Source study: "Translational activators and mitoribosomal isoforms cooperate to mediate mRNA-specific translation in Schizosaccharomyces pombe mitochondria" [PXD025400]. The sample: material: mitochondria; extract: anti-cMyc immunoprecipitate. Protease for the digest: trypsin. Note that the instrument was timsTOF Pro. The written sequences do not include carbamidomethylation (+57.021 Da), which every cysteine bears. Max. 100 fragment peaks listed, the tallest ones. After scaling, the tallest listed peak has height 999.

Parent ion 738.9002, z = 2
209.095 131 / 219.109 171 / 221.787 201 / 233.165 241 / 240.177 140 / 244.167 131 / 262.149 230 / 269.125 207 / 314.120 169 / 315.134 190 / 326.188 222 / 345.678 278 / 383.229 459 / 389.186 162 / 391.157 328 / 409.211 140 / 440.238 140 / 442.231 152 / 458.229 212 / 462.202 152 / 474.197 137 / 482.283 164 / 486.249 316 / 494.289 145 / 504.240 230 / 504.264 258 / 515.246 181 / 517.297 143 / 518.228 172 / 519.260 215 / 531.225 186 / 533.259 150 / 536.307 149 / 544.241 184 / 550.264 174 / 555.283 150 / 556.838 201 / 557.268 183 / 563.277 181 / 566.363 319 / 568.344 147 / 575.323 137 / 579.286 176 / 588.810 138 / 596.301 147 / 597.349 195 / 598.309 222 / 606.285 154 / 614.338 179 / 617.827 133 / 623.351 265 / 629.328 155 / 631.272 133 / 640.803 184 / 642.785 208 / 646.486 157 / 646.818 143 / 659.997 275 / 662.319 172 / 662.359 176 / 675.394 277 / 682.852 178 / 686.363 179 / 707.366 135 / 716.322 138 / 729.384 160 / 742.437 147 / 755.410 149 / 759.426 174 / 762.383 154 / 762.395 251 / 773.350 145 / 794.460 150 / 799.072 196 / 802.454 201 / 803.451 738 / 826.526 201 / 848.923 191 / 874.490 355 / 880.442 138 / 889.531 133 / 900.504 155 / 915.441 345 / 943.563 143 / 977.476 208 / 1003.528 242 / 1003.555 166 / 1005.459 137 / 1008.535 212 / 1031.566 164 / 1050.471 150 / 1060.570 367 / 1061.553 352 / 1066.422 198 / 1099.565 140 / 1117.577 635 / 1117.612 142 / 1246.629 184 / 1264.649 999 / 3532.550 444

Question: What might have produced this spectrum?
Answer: LVFGGEASLVELDK
P(correct): 99%

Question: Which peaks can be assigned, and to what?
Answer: 504.264 (y4) | 803.451 (y7 +SLV) | 874.490 (y8 +A) | 1003.528 (y9 +E) | 1060.570 (y10 +G) | 1117.577 (y11 +G) | 1264.649 (y12 +F) | 486.249 (y4-H2O) | 1099.565 (y11-H2O) | 1246.629 (y12-H2O)

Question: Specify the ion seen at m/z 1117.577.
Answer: The signal at m/z 1117.577 corresponds to y11, namely the last 11 residues (GGEASLVELDK), charge 1+.